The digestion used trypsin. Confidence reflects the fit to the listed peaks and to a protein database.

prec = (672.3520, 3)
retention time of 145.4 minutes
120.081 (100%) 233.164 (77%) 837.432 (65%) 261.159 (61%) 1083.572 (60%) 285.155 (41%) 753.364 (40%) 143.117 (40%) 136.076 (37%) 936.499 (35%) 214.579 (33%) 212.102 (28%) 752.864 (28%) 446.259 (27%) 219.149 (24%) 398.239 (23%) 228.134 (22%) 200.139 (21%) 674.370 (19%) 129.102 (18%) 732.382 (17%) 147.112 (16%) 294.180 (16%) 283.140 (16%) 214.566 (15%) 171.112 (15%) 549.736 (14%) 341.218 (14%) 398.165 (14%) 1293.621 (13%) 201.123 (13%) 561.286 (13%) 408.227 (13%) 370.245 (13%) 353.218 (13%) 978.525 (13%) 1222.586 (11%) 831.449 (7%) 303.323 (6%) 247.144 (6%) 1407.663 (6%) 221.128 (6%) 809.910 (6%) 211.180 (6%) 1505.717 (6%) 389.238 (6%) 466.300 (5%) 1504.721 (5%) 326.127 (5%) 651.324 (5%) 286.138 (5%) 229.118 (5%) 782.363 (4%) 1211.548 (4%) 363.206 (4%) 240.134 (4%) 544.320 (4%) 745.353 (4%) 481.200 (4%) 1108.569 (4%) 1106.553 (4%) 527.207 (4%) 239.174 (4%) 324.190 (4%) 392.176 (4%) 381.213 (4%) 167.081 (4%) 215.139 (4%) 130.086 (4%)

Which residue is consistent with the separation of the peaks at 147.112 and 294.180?
The residue matching the gap of 147.068 is phenylalanine (F), residue mass 147.068.

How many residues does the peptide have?
Length: 18 residues.

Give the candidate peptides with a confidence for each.
GLNLLPNADEFVGMHIFK
Match confidence: firm

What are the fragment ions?
- imm F, 120.081
- b3, 285.155
- y13^2+i, 753.364
- a2, 143.117
- y13^2, 752.864
- b4, 398.239
- y1-H2O, 129.102
- y6, 732.382
- y1, 147.112
- y2, 294.180
- internal PNA, 283.140
- b2, 171.112
- internal LNL, 341.218
- internal PNAD, 398.165
- y11, 1293.621
- a4, 370.245
- y8, 978.525
- y10, 1222.586
- y7, 831.449
- y12, 1407.663
- y13+i, 1505.717
- y13, 1504.721
- internal GMH, 326.127
- y4, 544.320
- internal PNADE, 527.207
- b4-NH3, 381.213
- y1-NH3, 130.086

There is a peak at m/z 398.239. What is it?
m/z: 398.239 | Ion: b4 | Description: the first 4 residues (GLNL), charge 1+

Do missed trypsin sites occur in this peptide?
Zero missed sites.

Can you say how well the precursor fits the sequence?
The calculated m/z equals 672.3521; accordingly, the error equals -0.2 ppm.

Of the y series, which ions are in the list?
y1, y2, y4, y6, y7, y8, y10, y11, y12 and y13.